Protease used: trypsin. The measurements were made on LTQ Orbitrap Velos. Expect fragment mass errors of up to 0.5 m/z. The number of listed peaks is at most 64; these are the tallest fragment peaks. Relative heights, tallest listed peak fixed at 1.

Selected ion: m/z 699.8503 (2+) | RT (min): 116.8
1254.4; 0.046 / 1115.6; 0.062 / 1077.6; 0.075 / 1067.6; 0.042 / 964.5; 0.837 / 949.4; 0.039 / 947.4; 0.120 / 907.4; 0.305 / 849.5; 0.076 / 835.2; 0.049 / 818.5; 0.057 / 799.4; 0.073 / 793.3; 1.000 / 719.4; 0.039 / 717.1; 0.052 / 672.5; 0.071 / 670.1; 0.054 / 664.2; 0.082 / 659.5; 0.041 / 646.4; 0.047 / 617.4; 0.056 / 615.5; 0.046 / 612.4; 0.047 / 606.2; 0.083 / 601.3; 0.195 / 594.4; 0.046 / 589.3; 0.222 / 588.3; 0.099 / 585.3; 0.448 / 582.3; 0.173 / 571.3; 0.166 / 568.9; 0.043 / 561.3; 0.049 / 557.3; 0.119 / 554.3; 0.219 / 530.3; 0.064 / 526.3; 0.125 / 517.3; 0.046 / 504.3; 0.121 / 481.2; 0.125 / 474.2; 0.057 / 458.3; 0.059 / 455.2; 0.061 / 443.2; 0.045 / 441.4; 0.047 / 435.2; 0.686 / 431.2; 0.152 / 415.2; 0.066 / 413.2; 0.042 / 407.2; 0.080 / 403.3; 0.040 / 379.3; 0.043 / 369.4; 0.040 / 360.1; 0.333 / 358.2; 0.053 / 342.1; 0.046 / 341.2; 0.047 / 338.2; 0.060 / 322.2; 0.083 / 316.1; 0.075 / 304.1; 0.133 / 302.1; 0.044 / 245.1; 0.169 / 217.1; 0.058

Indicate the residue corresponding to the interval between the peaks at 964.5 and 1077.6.
The spacing of 113.1 matches leucine or isoleucine (L/I), whose residue mass is 113.1.

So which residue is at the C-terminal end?
R (arginine).

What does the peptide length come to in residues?
Length: 12 residues.

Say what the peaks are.
338.2 y2, 582.3 y4, 793.3 y6, 907.4 y7, 964.5 y8, 1077.6 y9, 664.2 y11(2+), 322.2 b3, 606.2 b6, 304.1 b3-H2O, 474.2 b5-H2O, 588.3 b6-H2O, 589.3 b6-NH3, 799.4 b8-H2O, 407.2 a4, 435.2 y3 or b4, 947.4 b9-NH3 or y8-NH3

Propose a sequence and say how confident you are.
ASYLGNPNFPYR, probability 0.99

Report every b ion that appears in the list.
b3 and b6.